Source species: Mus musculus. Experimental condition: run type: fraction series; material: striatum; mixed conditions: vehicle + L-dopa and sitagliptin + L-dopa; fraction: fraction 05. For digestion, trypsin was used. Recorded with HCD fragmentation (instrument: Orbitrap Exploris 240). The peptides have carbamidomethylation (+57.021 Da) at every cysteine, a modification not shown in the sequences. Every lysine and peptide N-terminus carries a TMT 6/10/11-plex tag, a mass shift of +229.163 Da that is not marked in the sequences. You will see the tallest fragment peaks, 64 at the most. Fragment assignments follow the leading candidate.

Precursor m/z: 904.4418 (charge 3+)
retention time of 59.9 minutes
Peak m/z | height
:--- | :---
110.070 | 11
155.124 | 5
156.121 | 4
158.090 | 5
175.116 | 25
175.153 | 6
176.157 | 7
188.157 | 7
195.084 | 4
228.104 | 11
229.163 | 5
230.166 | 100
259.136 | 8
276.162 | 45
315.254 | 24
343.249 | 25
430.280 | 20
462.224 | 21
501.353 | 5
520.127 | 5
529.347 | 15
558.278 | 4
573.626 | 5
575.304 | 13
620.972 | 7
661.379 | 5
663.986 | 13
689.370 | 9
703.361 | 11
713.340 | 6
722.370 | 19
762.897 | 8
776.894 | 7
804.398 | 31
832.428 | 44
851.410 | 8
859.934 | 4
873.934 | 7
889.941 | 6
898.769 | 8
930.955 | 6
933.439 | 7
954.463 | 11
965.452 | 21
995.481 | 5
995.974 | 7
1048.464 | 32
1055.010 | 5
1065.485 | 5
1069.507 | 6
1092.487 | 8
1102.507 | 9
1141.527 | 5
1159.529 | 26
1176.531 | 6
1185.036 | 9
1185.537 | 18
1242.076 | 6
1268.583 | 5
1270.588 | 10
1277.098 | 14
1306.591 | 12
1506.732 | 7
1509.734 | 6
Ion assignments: 175.116 is y1; 276.162 is y2; 462.224 is y4; 575.304 is y5; 722.370 is y6; 851.410 is y7; 965.452 is y8; 1102.507 is y9; 1159.529 is y10; 1306.591 is y11; 832.428 is y12++; 889.941 is y13++; 954.463 is y14++; 1141.527 is y17++; 1185.036 is y18++; 343.249 is b1; 430.280 is b2; 529.347 is b3; 689.370 is b4; 804.398 is b5; 933.439 is b6; 1048.464 is b7; 703.361 is b8++; 776.894 is b9++; 873.934 is b11++; 930.955 is b12++; 995.481 is b13++; 158.090 is y1-NH3; 259.136 is y2-NH3; 558.278 is y5-NH3; 1176.531 is y18-NH3++; 315.254 is a1; 501.353 is a3; 661.379 is a4; 898.769 is prec-NH3+++; 195.084 is GH internal; 520.127 is CDED internal; 110.070 is immonium H; 230.166 is tag ion; 995.974 is b13++ M+1; 1185.537 is y18++ M+1
Leading candidate: ISVCDEDKFGHNEFIGETR - confident, 99%
Calculated monoisotopic mass: 2710.3427 Da
Precursor error: -14.4 ppm
Explained intensity: 81%
Bond coverage: 17 of 18
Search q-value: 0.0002